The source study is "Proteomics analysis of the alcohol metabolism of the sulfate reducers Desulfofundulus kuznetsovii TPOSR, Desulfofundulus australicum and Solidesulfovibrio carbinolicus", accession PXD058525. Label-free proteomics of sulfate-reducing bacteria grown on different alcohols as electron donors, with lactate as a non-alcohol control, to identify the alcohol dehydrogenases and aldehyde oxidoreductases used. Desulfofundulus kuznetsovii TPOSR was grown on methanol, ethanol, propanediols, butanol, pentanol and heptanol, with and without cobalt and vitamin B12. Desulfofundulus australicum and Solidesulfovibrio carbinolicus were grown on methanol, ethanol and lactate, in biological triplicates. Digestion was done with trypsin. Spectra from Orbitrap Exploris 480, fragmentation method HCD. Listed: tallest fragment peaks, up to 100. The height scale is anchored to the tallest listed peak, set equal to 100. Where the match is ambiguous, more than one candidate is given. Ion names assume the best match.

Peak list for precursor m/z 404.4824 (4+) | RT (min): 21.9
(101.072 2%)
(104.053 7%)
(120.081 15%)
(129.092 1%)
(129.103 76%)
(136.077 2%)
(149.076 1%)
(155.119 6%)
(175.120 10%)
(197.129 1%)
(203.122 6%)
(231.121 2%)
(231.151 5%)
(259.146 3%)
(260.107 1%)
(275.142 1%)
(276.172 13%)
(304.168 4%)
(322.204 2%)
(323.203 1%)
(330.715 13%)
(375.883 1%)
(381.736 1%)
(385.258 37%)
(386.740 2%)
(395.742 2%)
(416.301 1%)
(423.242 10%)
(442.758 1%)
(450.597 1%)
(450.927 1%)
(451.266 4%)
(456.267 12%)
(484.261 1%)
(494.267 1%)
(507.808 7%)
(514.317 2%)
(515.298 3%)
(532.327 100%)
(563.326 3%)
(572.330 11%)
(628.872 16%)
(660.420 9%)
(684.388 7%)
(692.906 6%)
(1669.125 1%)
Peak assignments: y1 +R at 175.120, y3 +LK at 416.301, y6^2+ +REA at 386.740, y7^2+ +E at 451.266, y8^2+ +I at 507.808, y9^2+ +E at 572.330, y10^2+ +L at 628.872, y11^2+ +Q at 692.906, y9-H2O^2+ at 563.326, y11-NH3^2+ at 684.388, a2 at 203.122, imm. Q at 101.072, imm. M at 104.053
Peptide call: VMQLEIEREALKR
How sure: 0.99
Close rivals: none
Modified residues: none; Formula: C69H123N21O21S; Error: +5.1 ppm; Cleavages seen: 8 of 12; From protein: Chaperone protein ClpB (clpB, A0A4P6HKD8); Protein positions: 424-436; Neutral mass: 1613.900 Da